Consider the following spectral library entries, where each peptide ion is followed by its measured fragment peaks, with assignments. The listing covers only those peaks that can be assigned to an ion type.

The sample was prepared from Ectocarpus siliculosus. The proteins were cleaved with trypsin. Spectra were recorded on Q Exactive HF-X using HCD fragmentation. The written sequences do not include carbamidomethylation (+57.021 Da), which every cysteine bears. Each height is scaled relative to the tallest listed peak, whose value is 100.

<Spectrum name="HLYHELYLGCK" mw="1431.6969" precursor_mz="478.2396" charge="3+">
<peaks>
  <Peak mz="102.055" intensity="37" ann="imm. E"/>
  <Peak mz="110.072" intensity="100" ann="imm. H"/>
  <Peak mz="129.103" intensity="53" ann="y1-18"/>
  <Peak mz="130.087" intensity="23" ann="y1-17"/>
  <Peak mz="133.043" intensity="24" ann="imm. C(cam)"/>
  <Peak mz="136.076" intensity="55" ann="imm. Y"/>
  <Peak mz="147.113" intensity="41" ann="y1"/>
  <Peak mz="218.060" intensity="6" ann="internal GC"/>
  <Peak mz="223.155" intensity="20" ann="a2"/>
  <Peak mz="249.160" intensity="20" ann="internal LY-28"/>
  <Peak mz="251.150" intensity="30" ann="b2"/>
  <Peak mz="267.109" intensity="7" ann="internal HE"/>
  <Peak mz="273.134" intensity="6" ann="internal YH-28"/>
  <Peak mz="276.140" intensity="60" ann="b4(2+)"/>
  <Peak mz="277.154" intensity="16" ann="internal LY"/>
  <Peak mz="289.132" intensity="4" ann="y2-18"/>
  <Peak mz="290.116" intensity="4" ann="y2-17"/>
  <Peak mz="301.130" intensity="10" ann="internal YH"/>
  <Peak mz="307.143" intensity="25" ann="y2"/>
  <Peak mz="331.143" intensity="6" ann="internal LGC"/>
  <Peak mz="334.177" intensity="7" ann="internal YLG"/>
  <Peak mz="340.661" intensity="99" ann="b5(2+)"/>
  <Peak mz="364.165" intensity="65" ann="y3"/>
  <Peak mz="396.204" intensity="21" ann="b3-18"/>
  <Peak mz="397.204" intensity="43" ann="b6(2+)"/>
  <Peak mz="414.215" intensity="25" ann="b3"/>
  <Peak mz="510.251" intensity="12" ann="y8(2+)"/>
  <Peak mz="523.277" intensity="11" ann="a4"/>
  <Peak mz="543.256" intensity="9" ann="internal LYHE"/>
  <Peak mz="551.273" intensity="32" ann="b4"/>
  <Peak mz="640.313" intensity="53" ann="y5"/>
  <Peak mz="680.314" intensity="27" ann="b5"/>
  <Peak mz="753.397" intensity="28" ann="y6"/>
  <Peak mz="793.402" intensity="14" ann="b6"/>
  <Peak mz="882.441" intensity="15" ann="y7"/>
  <Peak mz="956.460" intensity="6" ann="b7"/>
</peaks>
</Spectrum>
Estimated confidence: 0.99